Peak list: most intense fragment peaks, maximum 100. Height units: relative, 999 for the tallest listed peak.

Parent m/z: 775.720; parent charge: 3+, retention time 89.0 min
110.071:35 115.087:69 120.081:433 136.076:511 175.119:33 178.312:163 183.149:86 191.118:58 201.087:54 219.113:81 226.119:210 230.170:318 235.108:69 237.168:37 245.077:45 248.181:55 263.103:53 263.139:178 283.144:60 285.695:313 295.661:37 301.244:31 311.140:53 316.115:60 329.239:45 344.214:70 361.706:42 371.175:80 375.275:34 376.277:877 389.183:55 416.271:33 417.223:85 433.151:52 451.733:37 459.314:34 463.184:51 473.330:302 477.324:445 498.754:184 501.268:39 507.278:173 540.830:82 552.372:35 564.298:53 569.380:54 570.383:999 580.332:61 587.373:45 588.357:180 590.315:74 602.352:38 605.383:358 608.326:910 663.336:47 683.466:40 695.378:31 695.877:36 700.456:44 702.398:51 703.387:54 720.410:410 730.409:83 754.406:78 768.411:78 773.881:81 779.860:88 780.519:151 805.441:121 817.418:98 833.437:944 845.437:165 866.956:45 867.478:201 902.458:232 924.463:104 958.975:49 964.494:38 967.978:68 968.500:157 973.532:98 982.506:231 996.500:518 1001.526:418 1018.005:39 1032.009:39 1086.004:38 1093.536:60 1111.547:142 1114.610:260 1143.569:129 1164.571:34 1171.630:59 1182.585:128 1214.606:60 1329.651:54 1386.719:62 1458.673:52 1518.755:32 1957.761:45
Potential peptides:
* (tmt)-NYTPQYFAEDFDQTK(tmt) (prob. 99%)
Modified residues: a TMT 6/10/11-plex tag on the N-terminus and a TMT 6/10/11-plex tag on K15
Chemical formula: C101[13C]8H155N21[15N]2O33
Calculated monoisotopic mass: 2324.1367 Da
Intensity explained: 60%
Cleavages seen: 13 of 14
Observed mass: 2324.138 Da
Ions assigned:
  376.277 y1
  477.324 y2
  605.383 y3
  720.410 y4
  867.478 y5
  982.506 y6
  1111.547 y7
  1182.585 y8
  1329.651 y9
  344.214 b1
  507.278 b2
  608.326 b3
  833.437 b5
  996.500 b6
  1143.569 b7
  1214.606 b8
  1458.673 b10
  459.314 y2-H2O
  587.373 y3-H2O
  588.357 y3-NH3
  702.398 y4-H2O
  703.387 y4-NH3
  964.494 y6-H2O
  1093.536 y7-H2O
  1164.571 y8-H2O
  590.315 b3-H2O
  580.332 a3
  805.441 a5
  968.500 a6
  191.118 int(FA-CO)
  201.087 int(AE)
  219.113 int(FA)
  226.119 int(PQ)
  235.108 int(DF-CO)
  245.077 int(ED)
  263.103 int(DF)
  283.144 int(YF-CO)
  311.140 int(YF)
  316.115 int(AED)
  389.183 int(PQY)
  463.184 int(FAED)
  120.081 F immonium
  136.076 Y immonium
  230.170 tag ion
Likely co-fragmented peptide: (tmt)-VSWQDGVLGTNC(cam)PIPPK(tmt), 3+, precursor 776.09. Ions: b2 416.271, y2 473.330, y3 570.383, b3 602.352, y4 683.466, b4 730.409, y5 780.519, b5 845.437, b6 902.458, b7 1001.526, b8 1114.610, b9 1171.630, b11 1386.719

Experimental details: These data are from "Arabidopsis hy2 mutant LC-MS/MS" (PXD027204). Species: Arabidopsis thaliana. Recorded for this sample: strain: Col-4; material: seedlings; genotype: wild type; medium: half-strength Murashige and Skoog, 1% sucrose, agar; fraction: 5. enzyme=trypsin. MS/MS on Orbitrap Fusion Lumos, fragmentation by HCD.